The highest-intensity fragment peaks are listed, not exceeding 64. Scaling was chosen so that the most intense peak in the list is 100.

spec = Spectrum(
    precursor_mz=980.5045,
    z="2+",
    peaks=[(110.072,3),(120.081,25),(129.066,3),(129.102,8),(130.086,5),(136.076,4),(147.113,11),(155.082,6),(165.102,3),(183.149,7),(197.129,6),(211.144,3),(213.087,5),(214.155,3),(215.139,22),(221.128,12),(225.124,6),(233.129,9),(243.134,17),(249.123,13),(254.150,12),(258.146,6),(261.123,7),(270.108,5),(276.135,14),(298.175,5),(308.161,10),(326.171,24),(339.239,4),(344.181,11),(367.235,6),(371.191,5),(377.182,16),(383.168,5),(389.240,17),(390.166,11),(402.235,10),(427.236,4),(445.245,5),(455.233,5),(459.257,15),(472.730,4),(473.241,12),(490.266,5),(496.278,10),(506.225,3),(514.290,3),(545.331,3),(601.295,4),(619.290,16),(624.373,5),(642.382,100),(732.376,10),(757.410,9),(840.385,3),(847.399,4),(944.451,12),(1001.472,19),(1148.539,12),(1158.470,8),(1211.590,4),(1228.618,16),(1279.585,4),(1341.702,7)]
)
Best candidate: EITFQIGNSNVDPGVIEK
Chance of being right: 0.99
Other contenders: n/a
Modifications: none
Elemental formula: C86H138N22O30
Calculated mass: 1958.9949 Da
Precursor error: -0.2 ppm
Backbone bonds with an ion: 9 of 17
Order taken from the database: E1-I2, F4-Q5, G7-V11, G14-V15, I16-E17
Peak identities:
147.113	y(1)
389.240	y(3)
545.331	y(5)
642.382	y(6)
757.410	y(7)
1228.618	y(12)
1341.702	y(13)
243.134	b(2)
344.181	b(3)
129.102	y(1)-H2O
130.086	y(1)-NH3
258.146	y(2)-H2O
624.373	y(6)-H2O
1211.590	y(12)-NH3
225.124	b(2)-H2O
326.171	b(3)-H2O
473.241	b(4)-H2O
601.295	b(5)-H2O
215.139	a(2)
155.082	int. PG
213.087	int. DP
221.128	int. TF-CO
249.123	int. TF
254.150	int. PGV
270.108	int. DPG
276.135	int. FQ
367.235	int. PGVI
377.182	int. TFQ
490.266	int. ITFQ
496.278	int. PGVIE
120.081	Imm-F

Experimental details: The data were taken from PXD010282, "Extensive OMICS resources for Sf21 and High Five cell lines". Species in the dataset: Spodoptera frugiperda and Trichoplusia ni. Conditions of this sample: strain: Sf21; material: cells; extract: tryptic peptides, high pH reversed-phase prefractionated; method: MaxQuant Andromeda peak list, HCD FTMS. Protease: trypsin. Multiply charged fragments may be listed at their singly charged m/z, since the data were charge-deconvoluted.